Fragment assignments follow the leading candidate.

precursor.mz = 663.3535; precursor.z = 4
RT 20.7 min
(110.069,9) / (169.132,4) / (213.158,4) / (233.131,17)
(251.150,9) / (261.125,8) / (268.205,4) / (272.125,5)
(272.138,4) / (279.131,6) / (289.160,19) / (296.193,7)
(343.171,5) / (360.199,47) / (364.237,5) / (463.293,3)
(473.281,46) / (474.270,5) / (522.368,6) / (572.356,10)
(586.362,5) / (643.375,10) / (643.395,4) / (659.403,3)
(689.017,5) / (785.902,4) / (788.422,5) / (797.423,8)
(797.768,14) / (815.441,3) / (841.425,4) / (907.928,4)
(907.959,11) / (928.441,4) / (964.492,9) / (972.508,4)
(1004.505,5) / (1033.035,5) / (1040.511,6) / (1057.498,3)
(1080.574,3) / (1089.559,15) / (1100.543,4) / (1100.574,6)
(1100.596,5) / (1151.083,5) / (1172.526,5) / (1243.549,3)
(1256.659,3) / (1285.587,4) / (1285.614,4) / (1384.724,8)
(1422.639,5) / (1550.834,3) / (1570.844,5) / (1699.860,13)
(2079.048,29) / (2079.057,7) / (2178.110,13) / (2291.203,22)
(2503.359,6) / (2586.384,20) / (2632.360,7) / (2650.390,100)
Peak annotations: y3 +GGR (289.16), y6 +VLA (572.36), y7 +A (643.40), y9 +GD (815.44), y12 +PST (1100.57), y13 +R (1256.66), y14 +Q (1384.72), y16 +SV (1570.84), y16 2+ (785.90), y17 +E (1699.86), y18 2+ +D (907.96), y19 2+ +L (964.49), y20 2+ +H (1033.04), y20 3+ (689.02), y23 3+ +VLL (797.42), y24 +L (2503.36), b2 +M[+15.9949]L (261.13), b3 +V (360.20), b4 +L (473.28), b5 +L (586.36), b9 (1080.57), b13 (1550.83), b18 2+ (1004.51), b19 +A (2079.06), b20 +V (2178.11), b20 2+ (1089.56), b21 +L (2291.20), y3-NH3 (272.14), y4-NH3 (343.17), y17-H2O 2+ (841.43), b3-CH4SO (296.19), b5-CH4SO (522.37), a2 (233.13), precursor (2650.39), internal LV (213.16), internal LH (251.15), internal LLH (364.24), H immonium (110.07), y23 3+ isotope (797.77)
Best hit: M[+15.9949]LVLLHLDESVQRPSTGDAVLAGGR
Estimated confidence: high
Mass error: -2.2 ppm; Observed mass: 2649.385 Da; Residues the ladder does not order: S10-V11, P14-T16, G17-D18, G23-R25

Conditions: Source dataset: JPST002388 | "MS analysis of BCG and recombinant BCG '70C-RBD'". The study checks expression of a recombinant fusion protein (MPB70 C-terminal region with the SARS-CoV-2 spike receptor-binding domain) in Mycobacterium bovis BCG. Culture filtrate and cell lysate of parental BCG and recombinant BCG 70C-RBD were separated by SDS-PAGE, and bands near 40 and 60 kDa were analysed by LC-MS/MS. Sample conditions: organism: Mycobacterium bovis BCG; medium: Sauton medium; extract: SDS-PAGE gel band, in-gel trypsin digest. The proteins underwent trypsin digestion. Source instrument: TripleTOF 5600.